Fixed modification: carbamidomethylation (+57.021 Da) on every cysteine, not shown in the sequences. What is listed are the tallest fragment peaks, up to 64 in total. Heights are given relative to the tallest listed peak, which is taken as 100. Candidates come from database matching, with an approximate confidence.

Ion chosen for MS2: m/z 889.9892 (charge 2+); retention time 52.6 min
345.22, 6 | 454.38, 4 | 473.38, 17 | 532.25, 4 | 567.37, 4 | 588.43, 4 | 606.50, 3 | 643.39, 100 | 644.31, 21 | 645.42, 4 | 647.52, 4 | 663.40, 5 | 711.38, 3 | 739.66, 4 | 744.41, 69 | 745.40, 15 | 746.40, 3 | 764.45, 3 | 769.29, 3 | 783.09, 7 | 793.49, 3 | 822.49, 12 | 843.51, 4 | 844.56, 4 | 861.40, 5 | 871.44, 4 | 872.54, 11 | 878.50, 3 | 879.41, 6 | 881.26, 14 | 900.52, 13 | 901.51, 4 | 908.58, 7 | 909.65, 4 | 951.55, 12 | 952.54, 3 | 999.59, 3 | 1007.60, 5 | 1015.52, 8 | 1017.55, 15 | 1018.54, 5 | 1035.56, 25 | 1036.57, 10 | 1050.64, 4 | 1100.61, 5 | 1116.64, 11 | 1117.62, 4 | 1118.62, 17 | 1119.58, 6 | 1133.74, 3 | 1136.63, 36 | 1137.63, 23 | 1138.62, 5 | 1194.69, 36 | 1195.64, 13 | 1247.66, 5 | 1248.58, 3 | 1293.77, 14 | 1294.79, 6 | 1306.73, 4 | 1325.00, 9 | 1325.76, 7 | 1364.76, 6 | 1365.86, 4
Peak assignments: [(473.38, "y4"), (588.43, "y5 +D"), (822.49, "y7 +SF"), (951.55, "y8 +E"), (1050.64, "y9 +V"), (1137.63, "y10 +S"), (1194.69, "y11 +G"), (1293.77, "y12 +V"), (647.52, "y12++"), (1364.76, "y13 +A"), (783.09, "y15++ +SL"), (1306.73, "b13"), (567.37, "b6-H2O"), (711.38, "b8-H2O"), (881.26, "precursor-H2O++"), (952.54, "y8 isotope"), (1138.62, "y10 isotope"), (1195.64, "y11 isotope"), (1294.79, "y12 isotope"), (1365.86, "y13 isotope")]
Call: LTSLAVGSVESFDLGRK (0.99)
Formula: C78H131N21O26
Monoisotopic mass: 1777.9574 Da
Precursor error: +3.6 ppm
Intensity explained: 28%
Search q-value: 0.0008
Neutral mass: 1777.964 Da
Order not fixed by the main ion series: L1-T2, S3-L4, S11-F12, L14-K17

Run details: Origin (species): Cutibacterium granulosum DSM 20700. The digest was prepared with trypsin. Spectra from Orbitrap Fusion Lumos, fragmentation method CID. Fragment tolerance: 0.5 m/z.